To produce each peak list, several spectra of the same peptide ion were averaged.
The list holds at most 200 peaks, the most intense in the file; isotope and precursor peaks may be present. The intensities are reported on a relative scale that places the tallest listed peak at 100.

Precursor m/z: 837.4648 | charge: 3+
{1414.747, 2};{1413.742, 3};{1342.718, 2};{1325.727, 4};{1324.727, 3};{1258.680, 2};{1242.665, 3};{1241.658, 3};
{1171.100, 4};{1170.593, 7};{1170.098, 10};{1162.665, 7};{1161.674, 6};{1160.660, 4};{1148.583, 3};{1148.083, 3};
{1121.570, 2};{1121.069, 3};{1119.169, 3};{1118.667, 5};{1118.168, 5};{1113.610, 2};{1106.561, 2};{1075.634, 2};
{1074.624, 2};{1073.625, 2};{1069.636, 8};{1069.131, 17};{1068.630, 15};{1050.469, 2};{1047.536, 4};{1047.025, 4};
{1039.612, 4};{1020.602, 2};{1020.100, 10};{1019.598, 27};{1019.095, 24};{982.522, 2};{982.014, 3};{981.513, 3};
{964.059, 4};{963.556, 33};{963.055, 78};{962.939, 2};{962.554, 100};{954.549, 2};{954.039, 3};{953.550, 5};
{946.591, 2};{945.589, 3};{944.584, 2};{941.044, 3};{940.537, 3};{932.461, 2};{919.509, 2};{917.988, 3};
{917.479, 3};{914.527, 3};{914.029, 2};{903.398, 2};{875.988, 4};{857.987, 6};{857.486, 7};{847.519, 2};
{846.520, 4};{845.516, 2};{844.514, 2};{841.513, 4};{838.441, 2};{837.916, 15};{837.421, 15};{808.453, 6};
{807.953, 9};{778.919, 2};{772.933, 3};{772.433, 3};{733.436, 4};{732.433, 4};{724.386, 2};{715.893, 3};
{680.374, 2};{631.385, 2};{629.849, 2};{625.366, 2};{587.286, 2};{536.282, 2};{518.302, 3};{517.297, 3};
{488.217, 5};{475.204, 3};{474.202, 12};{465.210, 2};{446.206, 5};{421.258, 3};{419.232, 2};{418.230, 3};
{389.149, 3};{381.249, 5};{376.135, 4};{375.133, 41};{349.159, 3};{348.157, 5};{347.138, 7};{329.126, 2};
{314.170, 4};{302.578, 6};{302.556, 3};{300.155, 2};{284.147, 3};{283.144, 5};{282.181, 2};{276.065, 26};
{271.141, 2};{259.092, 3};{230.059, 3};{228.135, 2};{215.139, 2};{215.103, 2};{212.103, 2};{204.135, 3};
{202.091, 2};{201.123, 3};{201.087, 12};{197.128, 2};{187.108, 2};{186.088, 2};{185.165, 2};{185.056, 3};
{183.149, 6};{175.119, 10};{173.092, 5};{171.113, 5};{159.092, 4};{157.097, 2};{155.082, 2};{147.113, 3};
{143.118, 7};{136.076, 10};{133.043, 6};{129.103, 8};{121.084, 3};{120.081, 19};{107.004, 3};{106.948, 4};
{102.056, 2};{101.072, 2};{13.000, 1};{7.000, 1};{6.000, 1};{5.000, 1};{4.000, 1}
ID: C(cam)DVVLPLVAIATPIEYTRNPLR [99%]
Modified residues: carbamidomethylation on C1; Formula: C113H188N30O32S; Explained intensity: 63%; Cleavages seen: 13 of 21; Protein match: Bifunctional polymyxin resistance protein ArnA (arnA, P77398); Protein's organism: Escherichia coli; Residues the ladder does not order: C1-D2, P13-E15, Y16-L21
Fragment ions:
  175.119 y1
  919.509 y7
  1258.680 y10
  629.849 y10(2+)
  680.374 y11(2+)
  715.893 y12(2+)
  772.433 y13(2+)
  807.953 y14(2+)
  857.486 y15(2+)
  914.029 y16(2+)
  962.554 y17(2+)
  1019.095 y18(2+)
  1068.630 y19(2+)
  1118.168 y20(2+)
  276.065 b2
  375.133 b3
  474.202 b4
  587.286 b5
  1241.658 y10-NH3
  1342.718 y11-NH3
  1413.742 y12-NH3
  953.550 y17-H2O(2+)
  954.039 y17-NH3(2+)
  133.043 a1
  347.138 a3
  446.206 a4
  143.118 int. VA-CO
  155.082 int. AT-H2O
  171.113 int. VA
  173.092 int. AT
  187.108 int. DV-CO
  212.103 int. NP
  215.103 int. DV
  314.170 int. DVV
  381.249 int. PLVA
  102.056 immonium E
  136.076 immonium Y
  376.135 b3 iso1
  475.204 b4 iso1
  772.933 y13(2+) iso1
  808.453 y14(2+) iso1
  857.987 y15(2+) iso1
  914.527 y16(2+) iso1
  954.549 y17-NH3(2+) iso1
  963.055 y17(2+) iso1
  963.556 y17(2+) iso2
  964.059 y17(2+) iso3
  1019.598 y18(2+) iso1
  1020.100 y18(2+) iso2
  1020.602 y18(2+) iso3
  1069.131 y19(2+) iso1
  1069.636 y19(2+) iso2
  1118.667 y20(2+) iso1
  1119.169 y20(2+) iso2
  1242.665 y10-NH3 iso1
  1414.747 y12-NH3 iso1

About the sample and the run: Sampled organism(s): Escherichia coli. Tandem mass spectra were obtained by HCD.